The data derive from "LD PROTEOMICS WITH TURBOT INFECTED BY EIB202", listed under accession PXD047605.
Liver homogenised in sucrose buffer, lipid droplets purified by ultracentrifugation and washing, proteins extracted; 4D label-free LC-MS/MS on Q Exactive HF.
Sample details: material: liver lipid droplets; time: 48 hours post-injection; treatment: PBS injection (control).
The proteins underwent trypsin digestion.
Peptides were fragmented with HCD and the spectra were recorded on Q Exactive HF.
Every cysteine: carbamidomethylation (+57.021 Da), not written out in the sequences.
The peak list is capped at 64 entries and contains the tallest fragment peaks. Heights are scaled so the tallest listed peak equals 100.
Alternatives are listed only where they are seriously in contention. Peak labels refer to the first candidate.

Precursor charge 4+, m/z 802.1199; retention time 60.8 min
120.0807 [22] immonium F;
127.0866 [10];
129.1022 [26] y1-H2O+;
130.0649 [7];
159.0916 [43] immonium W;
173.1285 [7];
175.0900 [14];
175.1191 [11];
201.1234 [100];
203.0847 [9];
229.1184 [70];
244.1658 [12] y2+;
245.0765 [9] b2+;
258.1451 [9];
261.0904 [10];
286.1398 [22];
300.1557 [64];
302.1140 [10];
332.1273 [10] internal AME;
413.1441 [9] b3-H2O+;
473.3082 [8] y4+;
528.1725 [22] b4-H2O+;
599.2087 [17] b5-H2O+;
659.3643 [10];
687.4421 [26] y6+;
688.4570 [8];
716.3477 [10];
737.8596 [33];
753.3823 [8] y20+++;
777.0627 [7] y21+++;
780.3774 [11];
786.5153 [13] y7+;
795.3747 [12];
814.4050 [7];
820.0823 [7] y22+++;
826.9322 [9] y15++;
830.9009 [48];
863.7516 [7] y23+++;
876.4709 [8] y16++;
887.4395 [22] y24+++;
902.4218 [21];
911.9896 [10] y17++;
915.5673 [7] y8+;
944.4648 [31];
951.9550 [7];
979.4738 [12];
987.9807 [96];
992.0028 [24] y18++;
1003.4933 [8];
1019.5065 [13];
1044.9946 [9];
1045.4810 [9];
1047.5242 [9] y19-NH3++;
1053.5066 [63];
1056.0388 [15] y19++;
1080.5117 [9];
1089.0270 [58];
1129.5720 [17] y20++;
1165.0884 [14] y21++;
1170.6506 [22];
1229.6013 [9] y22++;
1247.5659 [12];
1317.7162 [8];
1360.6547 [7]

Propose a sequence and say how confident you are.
{"EDWDAMEAFQCAVTHAEGNQEVTITKPK": "99%"}
Looks chimeric with: DLAMSNLTQAIEDEQKEQWR, charge 3, m/z 802.38; its peaks: y1+ 175.1191, b2+ 229.1184, b3+ 300.1557, y7+ 1003.4933, y9+ 1247.5659, y10+ 1360.6547